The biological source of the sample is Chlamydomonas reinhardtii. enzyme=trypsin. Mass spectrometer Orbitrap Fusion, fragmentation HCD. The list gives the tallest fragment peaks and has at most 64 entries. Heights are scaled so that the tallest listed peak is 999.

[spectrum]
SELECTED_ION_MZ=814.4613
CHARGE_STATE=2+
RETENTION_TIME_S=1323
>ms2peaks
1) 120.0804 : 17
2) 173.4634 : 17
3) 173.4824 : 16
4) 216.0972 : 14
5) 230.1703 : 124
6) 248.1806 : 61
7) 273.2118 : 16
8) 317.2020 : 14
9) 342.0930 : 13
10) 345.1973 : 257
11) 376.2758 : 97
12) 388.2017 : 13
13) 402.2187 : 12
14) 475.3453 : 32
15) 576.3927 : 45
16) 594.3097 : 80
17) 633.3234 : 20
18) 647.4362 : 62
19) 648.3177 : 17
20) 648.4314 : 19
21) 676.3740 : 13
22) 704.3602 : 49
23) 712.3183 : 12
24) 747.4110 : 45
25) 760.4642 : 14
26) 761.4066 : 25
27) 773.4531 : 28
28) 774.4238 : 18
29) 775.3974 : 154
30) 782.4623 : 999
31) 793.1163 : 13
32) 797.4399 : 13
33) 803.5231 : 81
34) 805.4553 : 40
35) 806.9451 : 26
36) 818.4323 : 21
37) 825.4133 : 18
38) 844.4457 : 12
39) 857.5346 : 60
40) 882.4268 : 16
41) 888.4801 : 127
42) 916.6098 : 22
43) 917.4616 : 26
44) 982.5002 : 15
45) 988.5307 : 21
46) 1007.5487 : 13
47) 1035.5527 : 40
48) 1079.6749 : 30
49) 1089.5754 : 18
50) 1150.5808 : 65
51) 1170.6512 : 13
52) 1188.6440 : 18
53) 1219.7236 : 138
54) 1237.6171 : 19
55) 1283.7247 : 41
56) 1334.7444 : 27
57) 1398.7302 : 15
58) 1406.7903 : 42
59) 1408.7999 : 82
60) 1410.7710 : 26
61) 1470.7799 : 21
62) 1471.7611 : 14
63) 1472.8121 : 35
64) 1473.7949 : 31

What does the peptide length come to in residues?
Number of residues: 11.

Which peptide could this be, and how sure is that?
(+229.16)-N(+0.98)GM(+15.99)YLGVATVK(+229.16) (99%)

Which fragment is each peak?
prec-CH4SO++	782.4623
b1+	345.1973
y10-CH4SO+	1219.7236
intact tag	230.1703
y1+	376.2758
y6+	803.5231
y4+	647.4362
y3+	576.3927
y10+	1283.7247
prec-H2O++	805.4553
y2+	475.3453
y8+	1079.6749
b5-CH4SO+	761.4066
y7+	916.6098
b8-CH4SO+	988.5307
b6-CH4SO+	818.4323
b9-CH4SO+	1089.5754
b5+	825.4133
b10-CH4SO+	1188.6440
b4-CH4SO+	648.3177
b6+	882.4268
a1+	317.2020
b2+	402.2187
b4+	712.3183

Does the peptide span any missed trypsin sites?
None present.

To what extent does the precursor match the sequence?
The mass error is +1.5 ppm, as the calculated m/z is 814.4601.

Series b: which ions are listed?
b1, b2, b4, b5 and b6.

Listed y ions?
y1, y2, y3, y4, y6, y7, y8 and y10.